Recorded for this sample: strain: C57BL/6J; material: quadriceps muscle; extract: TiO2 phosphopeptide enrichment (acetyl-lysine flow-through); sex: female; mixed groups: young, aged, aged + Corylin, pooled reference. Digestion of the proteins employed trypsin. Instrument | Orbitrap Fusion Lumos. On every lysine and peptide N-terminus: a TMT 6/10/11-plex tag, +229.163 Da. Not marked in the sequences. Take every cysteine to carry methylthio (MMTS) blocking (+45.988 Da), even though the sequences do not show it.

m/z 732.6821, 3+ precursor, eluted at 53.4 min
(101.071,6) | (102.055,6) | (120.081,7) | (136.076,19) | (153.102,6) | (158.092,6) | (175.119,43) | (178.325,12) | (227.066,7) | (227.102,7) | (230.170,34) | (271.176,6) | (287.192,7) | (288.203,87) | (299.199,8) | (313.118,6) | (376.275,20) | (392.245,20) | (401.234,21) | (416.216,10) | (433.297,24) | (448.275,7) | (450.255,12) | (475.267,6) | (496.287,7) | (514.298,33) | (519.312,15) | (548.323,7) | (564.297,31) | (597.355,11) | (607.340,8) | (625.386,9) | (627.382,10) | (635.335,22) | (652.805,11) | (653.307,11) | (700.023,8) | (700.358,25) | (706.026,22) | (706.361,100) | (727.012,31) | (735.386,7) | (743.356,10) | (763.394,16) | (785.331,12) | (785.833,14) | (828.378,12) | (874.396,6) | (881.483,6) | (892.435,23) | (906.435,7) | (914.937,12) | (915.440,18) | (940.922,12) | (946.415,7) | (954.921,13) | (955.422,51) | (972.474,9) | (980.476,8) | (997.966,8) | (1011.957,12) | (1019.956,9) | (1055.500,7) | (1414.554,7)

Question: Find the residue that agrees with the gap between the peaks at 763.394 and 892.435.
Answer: gap=129.041; residue=glutamate (E); residue mass=129.043

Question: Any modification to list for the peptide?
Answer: Yes, specifically phosphorylation on Y8.

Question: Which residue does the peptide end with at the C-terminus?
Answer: That is arginine (R).

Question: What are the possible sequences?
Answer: GYNAQEYY[Phospho]DRIPELR
Posterior probability: 0.90
Close rivals: GYNAQEY[Phospho]YDRIPELR (confidence 0.10)
The site of the modification is ambiguous.

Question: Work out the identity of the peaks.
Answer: y2 at 288.203, y14 2+ at 955.422, y1 at 175.119, cleaved tag at 230.170, y4 at 514.298, b3 at 564.297, p-NH3 3+ at 727.012, b6 at 892.435, b4 at 635.335, y6 2+ at 392.245, Imm-Y at 136.076, b5 at 763.394, b10 2+ 13C at 785.833, b13 2+ at 954.921, b10 2+ at 785.331, b2 at 450.255, y9 2+ 13C at 653.307, y9 2+ at 652.805, y5 at 627.382, a4 at 607.340, p-H3PO4 3+ at 700.023, internal PE at 227.102, y4-H2O at 496.287, b7 at 1055.500, b13-NH3 2+ at 946.415, b1 at 287.192, Imm-E at 102.055, y7-NH3 at 881.483, y2-NH3 at 271.176, Imm-Q at 101.071, y1-NH3 at 158.092